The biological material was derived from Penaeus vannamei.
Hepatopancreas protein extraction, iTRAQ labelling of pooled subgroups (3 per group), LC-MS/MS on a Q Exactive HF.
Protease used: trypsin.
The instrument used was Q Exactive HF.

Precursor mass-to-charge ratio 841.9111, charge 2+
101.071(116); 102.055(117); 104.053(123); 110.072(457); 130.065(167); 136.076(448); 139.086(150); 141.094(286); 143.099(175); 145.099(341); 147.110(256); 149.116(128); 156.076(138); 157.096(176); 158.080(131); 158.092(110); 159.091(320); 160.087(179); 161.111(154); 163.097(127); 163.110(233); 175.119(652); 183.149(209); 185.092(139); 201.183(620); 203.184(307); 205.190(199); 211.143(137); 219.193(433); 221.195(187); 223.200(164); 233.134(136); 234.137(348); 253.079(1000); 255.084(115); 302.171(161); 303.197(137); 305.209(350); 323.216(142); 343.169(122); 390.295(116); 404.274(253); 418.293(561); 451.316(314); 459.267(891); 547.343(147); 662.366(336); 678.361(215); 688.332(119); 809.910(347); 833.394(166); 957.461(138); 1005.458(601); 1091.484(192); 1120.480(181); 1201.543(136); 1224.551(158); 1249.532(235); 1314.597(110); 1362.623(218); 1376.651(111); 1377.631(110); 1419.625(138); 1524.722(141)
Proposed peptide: [iTRAQ8plex]-IEDWM[Oxidation]NDVNAR, confident
Mods: an iTRAQ 8-plex tag on the N-terminus and oxidation on M5; Chemical formula: C64[13C]7H111N20[15N]O24S; Precursor mass error: +2.4 ppm; Backbone bonds with an ion: 6 of 10; Residues the ladder does not order: W4-M5, N6-D7, V8-A10
Explained peaks: 102.06 (immonium E) | 104.05 (immonium M) | 158.09 (y1-NH3) | 159.09 (immonium W) | 175.12 (y1) | 343.17 (y3-NH3) | 390.30 (a1) | 418.29 (b1) | 459.27 (y4) | 547.34 (b2) | 662.37 (b3) | 688.33 (y6) | 809.91 (precursor-CH4SO++) | 833.39 (precursor-NH3++) | 1224.55 (b7)